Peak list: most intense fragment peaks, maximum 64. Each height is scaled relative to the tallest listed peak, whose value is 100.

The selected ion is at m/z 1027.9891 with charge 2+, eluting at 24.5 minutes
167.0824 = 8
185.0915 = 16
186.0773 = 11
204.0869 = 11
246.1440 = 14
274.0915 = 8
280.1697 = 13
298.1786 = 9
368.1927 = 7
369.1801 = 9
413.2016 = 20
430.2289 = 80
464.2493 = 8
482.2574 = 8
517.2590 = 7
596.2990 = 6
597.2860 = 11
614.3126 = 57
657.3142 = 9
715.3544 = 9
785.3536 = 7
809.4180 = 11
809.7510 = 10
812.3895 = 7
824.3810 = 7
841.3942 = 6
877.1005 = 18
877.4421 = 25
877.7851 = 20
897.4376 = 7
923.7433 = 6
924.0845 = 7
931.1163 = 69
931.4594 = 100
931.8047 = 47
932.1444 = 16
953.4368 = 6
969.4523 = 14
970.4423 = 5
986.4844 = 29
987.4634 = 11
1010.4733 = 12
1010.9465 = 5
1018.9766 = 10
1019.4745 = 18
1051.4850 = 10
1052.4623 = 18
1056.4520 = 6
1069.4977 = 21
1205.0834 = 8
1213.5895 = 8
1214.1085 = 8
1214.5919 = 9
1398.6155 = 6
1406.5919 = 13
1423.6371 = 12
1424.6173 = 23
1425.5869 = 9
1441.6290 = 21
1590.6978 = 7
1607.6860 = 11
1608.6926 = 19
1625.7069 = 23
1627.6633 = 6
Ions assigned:
y2 +LN 246.1440
y4 +PS 430.2289
y5 +S 517.2590
y6 +P 614.3126
y7 +T 715.3544
y10 +PSS 986.4844
y12 +PM 1214.5919
y14 +PS 1398.6155
b6 657.3142
b8 +PS 841.3942
b10 +PM 1069.4977
b14 1441.6290
b16 +PS 1625.7069
y4-NH3 413.2016
y6-H2O 596.2990
y6-NH3 597.2860
y8-NH3 785.3536
y10-NH3 969.4523
b3-H2O 368.1927
b3-NH3 369.1801
b8-NH3 824.3810
b10-H2O 1051.4850
b10-NH3 1052.4623
b14-H2O 1423.6371
b14-NH3 1424.6173
b16-H2O 1607.6860
b16-NH3 1608.6926
b19-NH3(2+) 953.4368
prec-H2O(2+) 1018.9766
prec-NH3(2+) 1019.4745
int(PS-H2O) 167.0824
int(PS) 185.0915
int(PSL) 298.1786
int(PSPSL) 482.2574
y10-NH3+i 970.4423
Assignment: QEKPSSPSPMPSSTPSPSLN
Match probability: 0.90
PTMs: none; Formula: C86H139N23O33S; Calculated monoisotopic mass: 2053.9626 Da; Share of listed intensity explained: 53%; Cleavages seen: 8 of 19; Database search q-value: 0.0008; Protein: Caveolae-associated protein 2 (CAVIN2, O95810); Observed mass: 2053.964 Da; Residues whose order the peaks leave open: Q1-S6, P7-S8, P9-M10, P11-S13, P17-S18, L19-N20

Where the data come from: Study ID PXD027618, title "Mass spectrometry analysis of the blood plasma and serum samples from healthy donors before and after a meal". The sample derives from Homo sapiens. The sample: material: blood serum; clinical group: healthy; extract: endogenous peptides (below 10 kDa ultrafiltrate, C18 desalted). The peptides under study were measured in the absence of a protease digestion step. Run on Q Exactive HF.